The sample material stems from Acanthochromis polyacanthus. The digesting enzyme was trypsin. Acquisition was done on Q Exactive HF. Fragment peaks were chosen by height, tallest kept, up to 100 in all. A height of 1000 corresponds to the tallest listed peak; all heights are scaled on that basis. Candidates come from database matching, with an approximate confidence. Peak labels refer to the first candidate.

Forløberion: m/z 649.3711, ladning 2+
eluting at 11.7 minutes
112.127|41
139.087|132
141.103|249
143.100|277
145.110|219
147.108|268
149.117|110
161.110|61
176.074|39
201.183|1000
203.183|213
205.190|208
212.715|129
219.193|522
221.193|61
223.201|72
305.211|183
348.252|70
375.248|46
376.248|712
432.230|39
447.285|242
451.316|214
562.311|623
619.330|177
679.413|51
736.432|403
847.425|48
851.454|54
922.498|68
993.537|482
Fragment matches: 451.316 -> y_1 +K(itraq8) | 679.413 -> y_3 +PM | 736.432 -> y_4 +G | 851.454 -> y_5 +D | 922.498 -> y_6 +A | 376.248 -> b_1 +(itraq8)-A | 447.285 -> b_2 +A | 562.311 -> b_3 +D | 619.330 -> b_4 +G | 847.425 -> b_6 +PM | 348.252 -> a_1 | 305.211 -> cleaved tag
ID: (itraq8)-AADGPMK(itraq8)
Match confidence: 0.99
Other contenders: -
Modifications: an iTRAQ 8-plex tag on the N-terminus and an iTRAQ 8-plex tag on K7; Chemical formula: C42[13C]14H96N14[15N]2O16S; Mass error: -3.5 ppm; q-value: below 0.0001; Order not fixed by the main ion series: P5-M6